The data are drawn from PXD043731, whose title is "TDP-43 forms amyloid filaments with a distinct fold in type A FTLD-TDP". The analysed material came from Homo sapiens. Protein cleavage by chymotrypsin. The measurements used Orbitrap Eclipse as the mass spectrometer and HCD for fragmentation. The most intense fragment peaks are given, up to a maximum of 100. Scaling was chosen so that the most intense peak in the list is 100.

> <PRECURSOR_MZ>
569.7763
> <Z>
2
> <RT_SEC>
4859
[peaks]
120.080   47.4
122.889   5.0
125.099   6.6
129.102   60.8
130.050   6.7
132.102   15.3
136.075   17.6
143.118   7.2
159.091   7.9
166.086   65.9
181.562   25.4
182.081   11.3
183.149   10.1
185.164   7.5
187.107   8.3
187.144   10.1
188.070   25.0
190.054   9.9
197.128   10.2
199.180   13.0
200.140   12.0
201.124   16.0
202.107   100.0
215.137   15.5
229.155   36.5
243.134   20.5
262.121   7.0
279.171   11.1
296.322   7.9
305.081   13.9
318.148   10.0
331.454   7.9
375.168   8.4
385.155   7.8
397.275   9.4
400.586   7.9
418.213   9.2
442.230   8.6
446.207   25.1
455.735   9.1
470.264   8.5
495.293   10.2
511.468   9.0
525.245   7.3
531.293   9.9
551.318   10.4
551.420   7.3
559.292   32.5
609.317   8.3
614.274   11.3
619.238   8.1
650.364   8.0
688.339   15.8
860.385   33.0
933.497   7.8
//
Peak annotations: 120.080: Imm-F; 166.086: y1; 279.171: y2; 318.148: b3; 375.168: b4; 418.213: a5; 446.207: b5; 495.293: b6-CH4SO; 531.293: a6; 559.292: b6; 688.339: b7; 860.385: b9
Best hit: VM[+15.9949]AGALEGDIF (0.75); else VM[+15.9949]AGALEGDLF (0.20)
I/L variants: identical fragment masses.
Observed mass: 1137.538 Da